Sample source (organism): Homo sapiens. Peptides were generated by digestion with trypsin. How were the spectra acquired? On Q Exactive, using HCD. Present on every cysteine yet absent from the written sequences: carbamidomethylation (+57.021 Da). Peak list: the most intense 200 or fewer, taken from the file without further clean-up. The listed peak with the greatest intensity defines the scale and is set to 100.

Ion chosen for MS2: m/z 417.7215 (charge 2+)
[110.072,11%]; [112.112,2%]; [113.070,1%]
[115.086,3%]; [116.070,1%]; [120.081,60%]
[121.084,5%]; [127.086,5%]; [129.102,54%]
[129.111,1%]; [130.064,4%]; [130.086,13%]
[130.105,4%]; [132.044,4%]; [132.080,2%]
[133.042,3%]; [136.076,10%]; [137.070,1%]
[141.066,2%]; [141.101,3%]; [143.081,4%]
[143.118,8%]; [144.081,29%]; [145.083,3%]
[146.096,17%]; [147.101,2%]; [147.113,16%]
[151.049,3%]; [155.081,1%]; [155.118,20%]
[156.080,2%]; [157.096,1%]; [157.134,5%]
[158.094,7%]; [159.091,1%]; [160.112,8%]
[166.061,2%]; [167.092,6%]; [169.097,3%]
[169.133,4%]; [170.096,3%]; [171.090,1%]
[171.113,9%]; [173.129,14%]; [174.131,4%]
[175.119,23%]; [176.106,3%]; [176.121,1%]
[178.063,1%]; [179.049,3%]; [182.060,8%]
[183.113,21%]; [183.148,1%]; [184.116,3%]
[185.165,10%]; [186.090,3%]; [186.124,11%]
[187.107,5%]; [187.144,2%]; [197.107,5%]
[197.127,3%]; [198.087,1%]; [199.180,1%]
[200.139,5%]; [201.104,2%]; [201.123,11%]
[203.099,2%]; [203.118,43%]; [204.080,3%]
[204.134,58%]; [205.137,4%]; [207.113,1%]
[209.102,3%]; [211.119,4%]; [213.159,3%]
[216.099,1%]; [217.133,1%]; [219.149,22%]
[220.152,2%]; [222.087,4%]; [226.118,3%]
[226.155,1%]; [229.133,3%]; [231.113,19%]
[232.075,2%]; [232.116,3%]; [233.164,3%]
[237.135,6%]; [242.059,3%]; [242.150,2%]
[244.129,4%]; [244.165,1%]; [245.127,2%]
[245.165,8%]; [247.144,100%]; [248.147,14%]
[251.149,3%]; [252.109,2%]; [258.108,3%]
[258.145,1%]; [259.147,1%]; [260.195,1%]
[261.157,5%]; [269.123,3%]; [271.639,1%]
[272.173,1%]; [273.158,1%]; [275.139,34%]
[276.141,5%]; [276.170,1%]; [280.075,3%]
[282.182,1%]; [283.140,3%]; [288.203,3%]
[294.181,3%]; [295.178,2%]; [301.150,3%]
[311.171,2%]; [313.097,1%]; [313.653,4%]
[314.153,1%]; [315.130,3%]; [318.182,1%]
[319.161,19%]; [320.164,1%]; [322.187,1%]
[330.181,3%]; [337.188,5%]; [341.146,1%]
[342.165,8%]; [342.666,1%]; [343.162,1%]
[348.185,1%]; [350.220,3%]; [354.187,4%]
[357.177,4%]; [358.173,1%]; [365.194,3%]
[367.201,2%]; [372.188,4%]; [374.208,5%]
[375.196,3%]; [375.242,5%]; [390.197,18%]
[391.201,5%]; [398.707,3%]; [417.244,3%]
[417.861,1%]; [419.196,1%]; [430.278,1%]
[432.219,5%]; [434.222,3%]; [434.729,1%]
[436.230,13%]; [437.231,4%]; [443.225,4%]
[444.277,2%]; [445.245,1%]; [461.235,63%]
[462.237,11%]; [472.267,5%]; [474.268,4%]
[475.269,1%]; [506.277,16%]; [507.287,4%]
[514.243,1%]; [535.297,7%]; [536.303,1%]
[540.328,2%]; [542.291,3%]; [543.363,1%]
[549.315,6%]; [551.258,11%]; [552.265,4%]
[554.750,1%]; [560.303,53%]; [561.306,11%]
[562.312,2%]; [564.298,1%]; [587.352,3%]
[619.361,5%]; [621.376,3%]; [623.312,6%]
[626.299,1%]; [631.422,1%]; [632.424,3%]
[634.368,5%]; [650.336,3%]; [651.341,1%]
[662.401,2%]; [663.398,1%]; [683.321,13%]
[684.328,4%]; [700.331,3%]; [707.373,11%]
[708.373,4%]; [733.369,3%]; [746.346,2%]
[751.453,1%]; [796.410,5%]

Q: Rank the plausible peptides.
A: (+26)-TFVAADGK, 85%; or none of these, 15%

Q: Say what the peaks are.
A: 247.144 [a2], 461.235 [y5], 120.081 [immonium F], 204.134 [y2], 129.102 [y1-H2O], 560.303 [y6], 275.139 [b2], 319.161 [y3], 390.197 [y4], 147.113 [y1], 248.147 [a2 M+1], 130.086 [y1-NH3], 707.373 [y7], 561.306 [y6 M+1], 186.124 [y2-H2O], 462.237 [y5 M+1], 171.113 [internal VA], 143.118 [internal VA-CO], 121.084 [immonium F M+1], 276.141 [b2 M+1], 391.201 [y4 M+1], 187.107 [y2-NH3], 374.208 [b3], 143.081 [internal AA], 205.137 [y2 M+1], 708.373 [y7 M+1], 372.188 [y4-H2O], 354.187 [y7^2], 443.225 [y5-H2O], 357.177 [internal VAAD], 542.291 [y6-H2O], 115.086 [internal AA-CO], 301.150 [y3-H2O], 258.108 [internal AAD], 315.130 [internal AADG], 242.150 [internal VAA], 562.312 [y6 M+2], 445.245 [b4], 318.182 [internal FVA], 320.164 [y3 M+1]

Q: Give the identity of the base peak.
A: m/z 247.144 corresponds to a2, i.e. the first 2 residues (TF), charge 1+, minus CO.

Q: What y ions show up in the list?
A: y1, y2, y3, y4, y5, y6 and y7.